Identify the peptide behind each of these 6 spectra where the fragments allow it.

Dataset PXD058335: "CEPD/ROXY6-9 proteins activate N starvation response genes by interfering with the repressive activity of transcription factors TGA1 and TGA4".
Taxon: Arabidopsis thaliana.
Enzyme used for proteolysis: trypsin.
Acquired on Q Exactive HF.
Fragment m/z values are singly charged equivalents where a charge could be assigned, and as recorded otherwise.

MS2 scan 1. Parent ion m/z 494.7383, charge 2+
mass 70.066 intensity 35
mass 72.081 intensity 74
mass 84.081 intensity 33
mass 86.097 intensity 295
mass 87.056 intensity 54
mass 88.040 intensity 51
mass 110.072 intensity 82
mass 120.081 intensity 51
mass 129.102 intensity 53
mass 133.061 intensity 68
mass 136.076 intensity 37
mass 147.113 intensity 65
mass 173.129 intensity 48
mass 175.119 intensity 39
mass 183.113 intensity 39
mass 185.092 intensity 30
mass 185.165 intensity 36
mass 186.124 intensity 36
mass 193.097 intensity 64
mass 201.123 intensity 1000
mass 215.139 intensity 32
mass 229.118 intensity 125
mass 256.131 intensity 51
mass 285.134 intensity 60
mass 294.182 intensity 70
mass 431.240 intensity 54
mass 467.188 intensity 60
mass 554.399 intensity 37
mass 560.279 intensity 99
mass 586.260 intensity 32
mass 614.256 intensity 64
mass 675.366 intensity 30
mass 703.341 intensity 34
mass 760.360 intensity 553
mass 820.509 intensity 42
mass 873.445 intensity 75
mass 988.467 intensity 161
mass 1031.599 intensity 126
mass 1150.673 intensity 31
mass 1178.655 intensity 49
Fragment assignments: 84.08 -> imm K-NH3, 86.10 -> imm L/I, 88.04 -> a(1), 110.07 -> imm H, 120.08 -> imm F, 129.10 -> y(1)-H2O, 147.11 -> y(1), 201.12 -> a(2), 229.12 -> b(2), 285.13 -> HF internal, 294.18 -> y(2), 431.24 -> y(3), 467.19 -> GE(+14.02)EH internal, 560.28 -> y(4), 703.34 -> y(5), 760.36 -> y(6), 873.45 -> y(7), 988.47 -> p
Shortlist:
* DLGE(+14.02)EHFK (fairly confident, 85%)
* something else (doubtful, 15%)
Explained intensity: 73% | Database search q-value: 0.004 | From protein: Albumin (ALB, P02769) | Location: 37-44

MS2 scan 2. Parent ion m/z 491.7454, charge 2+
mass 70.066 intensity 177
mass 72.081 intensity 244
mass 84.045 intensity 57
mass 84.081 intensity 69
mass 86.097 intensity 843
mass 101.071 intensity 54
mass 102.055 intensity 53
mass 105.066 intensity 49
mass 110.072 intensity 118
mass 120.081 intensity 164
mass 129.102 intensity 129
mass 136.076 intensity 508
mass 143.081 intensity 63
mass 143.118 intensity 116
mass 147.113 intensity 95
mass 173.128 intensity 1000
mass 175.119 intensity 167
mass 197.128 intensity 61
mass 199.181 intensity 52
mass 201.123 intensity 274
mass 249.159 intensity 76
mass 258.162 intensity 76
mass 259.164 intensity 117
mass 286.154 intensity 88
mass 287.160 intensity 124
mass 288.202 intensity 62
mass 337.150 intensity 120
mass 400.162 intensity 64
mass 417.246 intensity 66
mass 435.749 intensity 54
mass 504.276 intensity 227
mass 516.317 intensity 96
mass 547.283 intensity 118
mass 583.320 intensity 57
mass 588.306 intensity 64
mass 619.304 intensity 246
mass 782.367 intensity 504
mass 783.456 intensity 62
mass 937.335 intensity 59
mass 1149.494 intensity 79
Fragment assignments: 84.05 -> imm E-H2O, 86.10 -> imm L/I, 102.06 -> imm E, 136.08 -> imm Y, 173.13 -> a(2), 175.12 -> y(1), 201.12 -> b(2), 286.15 -> y(2)-H2O, 417.25 -> y(3), 504.28 -> y(4), 619.30 -> y(5), 782.37 -> y(6)
Shortlist:
* SLYDSLER (fairly confident, 90%)
Explained intensity: 61%

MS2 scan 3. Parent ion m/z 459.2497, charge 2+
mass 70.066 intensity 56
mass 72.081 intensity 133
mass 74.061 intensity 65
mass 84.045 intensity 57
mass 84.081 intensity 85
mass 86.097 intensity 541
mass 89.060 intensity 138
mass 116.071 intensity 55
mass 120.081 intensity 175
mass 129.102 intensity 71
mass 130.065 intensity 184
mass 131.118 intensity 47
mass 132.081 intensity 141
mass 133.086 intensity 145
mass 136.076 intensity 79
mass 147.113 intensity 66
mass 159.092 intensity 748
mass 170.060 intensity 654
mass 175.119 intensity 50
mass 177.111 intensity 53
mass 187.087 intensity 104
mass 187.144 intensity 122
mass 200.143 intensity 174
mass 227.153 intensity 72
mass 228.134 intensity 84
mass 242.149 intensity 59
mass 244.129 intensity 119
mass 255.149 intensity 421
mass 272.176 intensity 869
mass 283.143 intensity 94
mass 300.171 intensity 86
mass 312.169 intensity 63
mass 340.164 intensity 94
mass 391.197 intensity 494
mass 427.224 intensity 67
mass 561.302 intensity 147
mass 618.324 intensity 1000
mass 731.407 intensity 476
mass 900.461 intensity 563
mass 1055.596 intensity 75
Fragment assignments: 84.08 -> imm K-NH3, 86.10 -> imm L/I, 120.08 -> imm F, 129.10 -> y(1)-H2O, 147.11 -> y(1), 159.09 -> imm W, 228.13 -> LGG internal, 244.13 -> y(2), 272.18 -> a(2), 300.17 -> b(2), 391.20 -> y(3), 561.30 -> y(5), 618.32 -> y(6), 731.41 -> y(7)
Shortlist:
* WLGGIFD(-18.01)K (fairly confident, 90%)
Explained intensity: 57% | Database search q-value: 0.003

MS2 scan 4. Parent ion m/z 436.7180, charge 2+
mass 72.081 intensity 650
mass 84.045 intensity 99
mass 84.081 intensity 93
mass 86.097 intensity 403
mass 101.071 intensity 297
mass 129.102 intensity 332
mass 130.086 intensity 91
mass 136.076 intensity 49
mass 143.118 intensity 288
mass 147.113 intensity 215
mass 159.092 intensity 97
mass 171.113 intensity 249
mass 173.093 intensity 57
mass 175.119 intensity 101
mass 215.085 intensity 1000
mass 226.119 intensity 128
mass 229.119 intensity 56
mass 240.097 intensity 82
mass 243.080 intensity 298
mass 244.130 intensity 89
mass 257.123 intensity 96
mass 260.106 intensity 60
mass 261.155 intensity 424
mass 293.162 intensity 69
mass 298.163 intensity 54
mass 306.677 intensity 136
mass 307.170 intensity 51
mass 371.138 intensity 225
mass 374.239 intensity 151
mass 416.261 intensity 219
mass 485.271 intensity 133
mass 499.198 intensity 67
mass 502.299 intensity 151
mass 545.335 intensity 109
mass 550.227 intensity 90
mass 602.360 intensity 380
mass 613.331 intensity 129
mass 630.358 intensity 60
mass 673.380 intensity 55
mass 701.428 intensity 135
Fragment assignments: 72.08 -> imm V, 84.05 -> imm Q-NH3, 84.08 -> imm K-NH3, 86.10 -> imm L/I, 101.07 -> imm Q, 129.10 -> y(1)-H2O, 130.09 -> y(1)-NH3, 147.11 -> y(1), 215.09 -> a(2), 243.08 -> b(2), 244.13 -> y(2)-NH3, 257.12 -> QQ internal, 261.16 -> y(2), 307.17 -> y(5)-NH3²⁺, 371.14 -> b(3), 374.24 -> y(3), 485.27 -> y(4)-NH3, 499.20 -> b(4), 502.30 -> y(4), 613.33 -> y(5)-NH3, 630.36 -> y(5)
Shortlist:
* C(+39.99)VQQINK (leaning, 75%)
* something else (doubtful, 25%)

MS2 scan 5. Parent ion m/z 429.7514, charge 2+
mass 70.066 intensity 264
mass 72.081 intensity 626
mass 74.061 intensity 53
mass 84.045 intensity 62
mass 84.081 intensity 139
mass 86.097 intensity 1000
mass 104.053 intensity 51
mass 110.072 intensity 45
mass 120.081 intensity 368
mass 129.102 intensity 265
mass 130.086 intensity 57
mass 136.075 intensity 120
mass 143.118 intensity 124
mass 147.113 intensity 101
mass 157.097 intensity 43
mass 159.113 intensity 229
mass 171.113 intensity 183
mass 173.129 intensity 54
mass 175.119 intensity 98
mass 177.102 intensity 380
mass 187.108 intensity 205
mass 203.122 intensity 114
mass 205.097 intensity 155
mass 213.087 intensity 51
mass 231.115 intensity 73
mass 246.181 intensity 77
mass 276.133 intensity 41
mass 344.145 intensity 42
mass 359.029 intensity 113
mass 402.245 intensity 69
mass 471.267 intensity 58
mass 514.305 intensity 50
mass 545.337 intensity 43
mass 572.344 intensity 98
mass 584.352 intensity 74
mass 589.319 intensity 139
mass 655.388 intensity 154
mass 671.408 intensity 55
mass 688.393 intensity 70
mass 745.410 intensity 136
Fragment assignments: 72.08 -> imm V, 84.05 -> imm E-H2O, 84.08 -> imm K-NH3, 86.10 -> imm L/I, 129.10 -> y(1)-H2O, 130.09 -> y(1)-NH3, 143.12 -> a(2), 147.11 -> y(1), 157.10 -> GV internal, 171.11 -> b(2), 246.18 -> y(2), 344.15 -> AEE(+14.02) internal, 589.32 -> y(5), 688.39 -> y(6), 745.41 -> y(7)
Shortlist:
* LGVAEE(+14.02)VK (tentative, 45%)
* LGVAE(+14.02)EVK (tentative, 45%)

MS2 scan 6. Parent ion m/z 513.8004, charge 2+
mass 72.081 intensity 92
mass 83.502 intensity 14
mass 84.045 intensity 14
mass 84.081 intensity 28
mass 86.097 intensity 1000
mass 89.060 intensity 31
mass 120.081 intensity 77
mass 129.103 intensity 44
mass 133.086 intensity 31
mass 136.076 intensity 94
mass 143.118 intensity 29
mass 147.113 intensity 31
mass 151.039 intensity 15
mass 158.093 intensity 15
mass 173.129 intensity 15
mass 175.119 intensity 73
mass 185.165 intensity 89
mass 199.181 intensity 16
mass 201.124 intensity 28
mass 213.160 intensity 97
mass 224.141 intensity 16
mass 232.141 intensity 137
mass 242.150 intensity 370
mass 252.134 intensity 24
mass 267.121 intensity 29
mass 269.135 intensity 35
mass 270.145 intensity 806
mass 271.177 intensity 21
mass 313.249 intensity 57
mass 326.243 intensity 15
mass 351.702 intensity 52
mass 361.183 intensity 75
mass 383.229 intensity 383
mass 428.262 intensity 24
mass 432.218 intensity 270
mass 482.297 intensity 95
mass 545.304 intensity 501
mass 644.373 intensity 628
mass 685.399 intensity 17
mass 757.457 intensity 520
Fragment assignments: 72.08 -> imm V, 84.05 -> imm E-H2O, 86.10 -> imm L/I, 158.09 -> y(1)-NH3, 175.12 -> y(1), 185.17 -> IV-CO internal, 213.16 -> IV internal, 232.14 -> y(2), 242.15 -> a(3), 252.13 -> b(3)-H2O, 270.15 -> b(3), 326.24 -> IIV internal, 361.18 -> y(3), 383.23 -> b(4), 432.22 -> y(4), 482.30 -> b(5), 545.30 -> y(5), 644.37 -> y(6), 757.46 -> y(7)
Shortlist:
* (+27.99)-AGIIVLAEGR (leaning, 80%)
* something else (doubtful, 20%)